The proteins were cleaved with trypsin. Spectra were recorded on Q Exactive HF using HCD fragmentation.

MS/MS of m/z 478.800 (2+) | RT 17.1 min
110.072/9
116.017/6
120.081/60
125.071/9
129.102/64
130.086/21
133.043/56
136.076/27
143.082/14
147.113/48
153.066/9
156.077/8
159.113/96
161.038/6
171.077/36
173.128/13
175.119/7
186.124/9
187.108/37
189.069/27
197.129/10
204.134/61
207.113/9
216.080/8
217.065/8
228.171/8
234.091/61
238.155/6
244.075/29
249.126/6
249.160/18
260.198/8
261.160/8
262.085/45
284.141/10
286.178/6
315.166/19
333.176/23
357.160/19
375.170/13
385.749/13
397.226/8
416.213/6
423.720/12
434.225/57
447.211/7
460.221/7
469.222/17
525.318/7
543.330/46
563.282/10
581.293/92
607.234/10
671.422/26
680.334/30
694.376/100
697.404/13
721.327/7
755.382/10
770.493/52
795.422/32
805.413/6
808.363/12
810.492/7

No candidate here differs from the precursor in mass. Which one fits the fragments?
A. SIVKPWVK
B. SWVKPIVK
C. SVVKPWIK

Option C, SVVKPWIK. b and y ions matched: 2 for A, 2 for B and 10 for C.

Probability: 0.99
Ions assigned:
129.102 → y1-H2O
130.086 → y1-NH3
147.113 → y1
159.113 → a2
187.108 → b2
260.198 → y2
286.178 → b3
385.749 → y6^2+
397.226 → int PWI
525.318 → y4-H2O
543.330 → y4
671.422 → y5
697.404 → b6
770.493 → y6
810.492 → b7